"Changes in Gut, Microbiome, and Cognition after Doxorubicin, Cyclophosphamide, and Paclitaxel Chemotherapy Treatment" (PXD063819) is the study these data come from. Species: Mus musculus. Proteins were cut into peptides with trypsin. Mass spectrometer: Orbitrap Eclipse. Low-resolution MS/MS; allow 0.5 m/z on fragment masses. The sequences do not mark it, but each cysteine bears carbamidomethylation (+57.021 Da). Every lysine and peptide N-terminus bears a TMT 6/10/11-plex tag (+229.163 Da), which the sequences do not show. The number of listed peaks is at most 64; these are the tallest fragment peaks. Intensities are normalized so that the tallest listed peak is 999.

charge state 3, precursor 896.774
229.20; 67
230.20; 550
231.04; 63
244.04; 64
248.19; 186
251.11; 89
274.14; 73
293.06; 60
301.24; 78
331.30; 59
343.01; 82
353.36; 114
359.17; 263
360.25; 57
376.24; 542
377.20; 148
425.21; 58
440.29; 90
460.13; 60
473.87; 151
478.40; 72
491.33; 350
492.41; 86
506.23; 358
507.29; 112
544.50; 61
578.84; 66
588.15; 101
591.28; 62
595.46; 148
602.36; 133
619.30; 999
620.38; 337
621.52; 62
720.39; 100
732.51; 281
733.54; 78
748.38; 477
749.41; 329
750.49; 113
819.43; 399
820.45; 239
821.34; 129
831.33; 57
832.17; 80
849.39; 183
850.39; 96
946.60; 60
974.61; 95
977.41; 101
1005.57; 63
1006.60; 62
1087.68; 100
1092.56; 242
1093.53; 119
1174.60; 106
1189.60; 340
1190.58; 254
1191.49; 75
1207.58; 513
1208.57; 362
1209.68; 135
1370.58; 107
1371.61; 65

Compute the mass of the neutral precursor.
Take the m/z, subtract 1.00728, multiply what remains by 3, and you get 2687.300 Da.

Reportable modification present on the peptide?
No, none.

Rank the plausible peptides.
EFLETQDDYEPSWSLQDK 99%

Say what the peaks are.
a(1) (331.30) | b(1) (359.17) | b(1) 13C (360.25) | y(1) (376.24) | y(1) 13C (377.20) | b(5)²⁺ (425.21) | y(2) (491.33) | y(2) 13C (492.41) | b(2) (506.23) | b(2) 13C (507.29) | a(3) (591.28) | y(8)²⁺ (595.46) | y(3)-NH3 or b(3)-NH3 (602.36) | y(3) or b(3) (619.30) | a(4) (720.39) | y(4) (732.51) | y(4) 13C (733.54) | b(4) (748.38) | y(5) (819.43) | y(5) 13C (820.45) | b(5)-H2O (831.33) | b(5) (849.39) | b(5) 13C (850.39) | b(6) (977.41) | y(6) (1005.57) | y(7) (1092.56) | y(7) 13C (1093.53) | y(8) (1189.60) | y(8) 13C (1190.58) | b(8) (1207.58) | b(8) 13C (1208.57) | b(9) (1370.58) | b(9) 13C (1371.61)

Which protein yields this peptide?
ADP-ribosylation factor GTPase-activating protein 1 (Arfgap1, Q9EPJ9), residues 85 to 102.

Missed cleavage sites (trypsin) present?
No, none.

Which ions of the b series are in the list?
b1, b2, b4, b5, b6, b8 and b9.